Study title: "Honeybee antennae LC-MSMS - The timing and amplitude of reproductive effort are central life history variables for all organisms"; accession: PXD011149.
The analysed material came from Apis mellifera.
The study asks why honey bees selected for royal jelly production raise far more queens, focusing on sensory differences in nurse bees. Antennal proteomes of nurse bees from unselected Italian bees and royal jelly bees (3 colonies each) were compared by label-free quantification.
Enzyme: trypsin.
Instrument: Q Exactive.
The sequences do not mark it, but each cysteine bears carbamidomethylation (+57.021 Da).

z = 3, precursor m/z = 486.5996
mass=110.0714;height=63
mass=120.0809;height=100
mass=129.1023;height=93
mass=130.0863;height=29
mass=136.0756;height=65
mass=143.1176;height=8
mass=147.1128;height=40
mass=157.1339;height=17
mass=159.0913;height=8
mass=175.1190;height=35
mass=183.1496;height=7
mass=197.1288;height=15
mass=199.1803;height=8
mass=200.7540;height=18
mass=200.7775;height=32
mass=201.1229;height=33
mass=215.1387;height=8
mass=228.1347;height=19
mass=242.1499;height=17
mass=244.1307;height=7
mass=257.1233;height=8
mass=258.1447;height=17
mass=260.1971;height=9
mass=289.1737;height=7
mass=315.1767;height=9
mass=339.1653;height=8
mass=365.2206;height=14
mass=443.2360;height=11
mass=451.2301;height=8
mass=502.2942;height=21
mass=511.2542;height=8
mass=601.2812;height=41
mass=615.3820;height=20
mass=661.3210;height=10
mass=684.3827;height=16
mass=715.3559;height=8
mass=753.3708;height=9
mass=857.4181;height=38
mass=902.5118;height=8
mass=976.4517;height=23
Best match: KDIEDLELNLQK [strong, 90%]
Mods: none | Monoisotopic mass: 1456.7773 Da | Precursor error: -0.2 ppm | Intensity explained: 29% | Cleavages seen: 5 of 11 | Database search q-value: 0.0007 | Protein: Myosin heavy chain, muscle isoform X13 (LOC409843, A0A7M7IMM0) | Neutral mass: 1456.777 Da | Order taken from the database: K1-D2, I3-D5, L6-E7, N9-Q11
Peak identities:
129.1023	y1-H2O
601.2812	b5
147.1128	y1
130.0863	y1-NH3
502.2942	y4
615.3820	y5
258.1447	y2-NH3
244.1307	b2